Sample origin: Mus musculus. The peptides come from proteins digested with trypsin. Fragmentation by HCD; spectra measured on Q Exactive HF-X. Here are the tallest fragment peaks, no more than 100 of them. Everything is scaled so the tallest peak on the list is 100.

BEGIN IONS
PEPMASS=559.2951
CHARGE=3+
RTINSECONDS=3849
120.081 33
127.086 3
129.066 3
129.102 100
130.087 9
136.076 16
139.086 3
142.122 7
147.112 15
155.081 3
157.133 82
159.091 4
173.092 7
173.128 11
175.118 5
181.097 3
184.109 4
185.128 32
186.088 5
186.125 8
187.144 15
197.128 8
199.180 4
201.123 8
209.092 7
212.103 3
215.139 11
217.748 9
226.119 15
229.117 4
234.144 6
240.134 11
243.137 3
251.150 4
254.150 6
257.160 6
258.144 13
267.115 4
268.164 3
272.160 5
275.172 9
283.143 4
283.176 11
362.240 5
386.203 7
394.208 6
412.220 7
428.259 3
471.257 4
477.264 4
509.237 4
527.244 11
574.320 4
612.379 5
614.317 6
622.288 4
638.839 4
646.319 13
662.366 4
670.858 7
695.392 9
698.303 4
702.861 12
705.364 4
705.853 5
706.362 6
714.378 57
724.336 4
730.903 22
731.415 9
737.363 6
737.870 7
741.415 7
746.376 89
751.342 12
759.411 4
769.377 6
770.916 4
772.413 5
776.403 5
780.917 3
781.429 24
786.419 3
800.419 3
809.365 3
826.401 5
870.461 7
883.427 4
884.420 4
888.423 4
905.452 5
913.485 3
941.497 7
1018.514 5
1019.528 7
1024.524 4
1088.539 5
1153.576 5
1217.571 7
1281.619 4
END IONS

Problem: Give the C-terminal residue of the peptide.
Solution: K = lysine.

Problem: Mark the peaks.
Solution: 129.102 [y1-H2O], 746.376 [y13(2+)], 157.133 [a2], 714.378 [y13-CH4SO(2+)], 185.128 [b2], 147.112 [y1], 258.144 [y2-NH3], 646.319 [y11(2+)], 702.861 [y12(2+)], 130.087 [y1-NH3], 275.172 [y2], 737.870 [y13-NH3(2+)], 386.203 [y3-H2O], 670.858 [y12-CH4SO(2+)], 614.317 [y11-CH4SO(2+)], 254.150 [b3-H2O], 257.160 [y2-H2O], 272.160 [b3], 612.379 [b6], 622.288 [y5], 428.259 [SLAR internal]

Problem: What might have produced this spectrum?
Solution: ALSLARALEEAM[Oxidation]EQK (99%)

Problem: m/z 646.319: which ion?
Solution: Identity of m/z 646.319: y11(2+) - the last 11 residues (ARALEEAMEQK), charge 2+.

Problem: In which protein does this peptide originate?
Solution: Myosin-9 (Myh9, Q8VDD5), residues 1478 to 1492.

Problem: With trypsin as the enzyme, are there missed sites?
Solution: 1 missed: after R6.

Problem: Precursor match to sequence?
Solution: theoretical_mz=559.2943; error=+1.4 ppm.